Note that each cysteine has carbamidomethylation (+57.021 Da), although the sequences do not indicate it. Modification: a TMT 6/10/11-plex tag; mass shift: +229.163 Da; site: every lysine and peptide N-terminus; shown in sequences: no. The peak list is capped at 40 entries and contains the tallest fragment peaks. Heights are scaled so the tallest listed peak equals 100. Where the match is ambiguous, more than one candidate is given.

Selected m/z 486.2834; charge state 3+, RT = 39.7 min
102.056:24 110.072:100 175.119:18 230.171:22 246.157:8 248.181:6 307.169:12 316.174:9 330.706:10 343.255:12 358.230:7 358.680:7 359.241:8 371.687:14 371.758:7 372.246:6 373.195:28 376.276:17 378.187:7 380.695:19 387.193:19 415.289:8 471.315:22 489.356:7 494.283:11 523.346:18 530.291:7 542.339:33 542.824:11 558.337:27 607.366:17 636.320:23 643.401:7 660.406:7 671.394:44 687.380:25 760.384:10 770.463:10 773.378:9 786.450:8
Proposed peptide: IQAEVEAQLAR
How sure: almost certain, 99%
Modifications: only the fixed ones
Chemical formula: C60[13C]4H110N17[15N]O20
Precursor error: +2.4 ppm
Intensity explained: 35%
Cleavages seen: 8 of 10
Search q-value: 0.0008
Observed mass: 1455.828 Da
Order not shown by the fragments: A3-E4, A7-Q8
Marked peaks:
ion	m/z
immonium E	102.056
y1+	175.119
intact tag	230.171
y2+	246.157
b1+	343.255
y3+	359.241
b2+	471.315
y5+	558.337
a4+	643.401
b4+	671.394
y6+	687.380
b5+	770.463
y7+	786.450

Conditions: Biological source: Rattus norvegicus. Conditions of this sample: material: adenohypophysis; multiplexed conditions: negative control and GnRH (gonadorelin) treated. Proteins were digested with trypsin. Acquisition details: instrument Q Exactive HF, fragmentation HCD.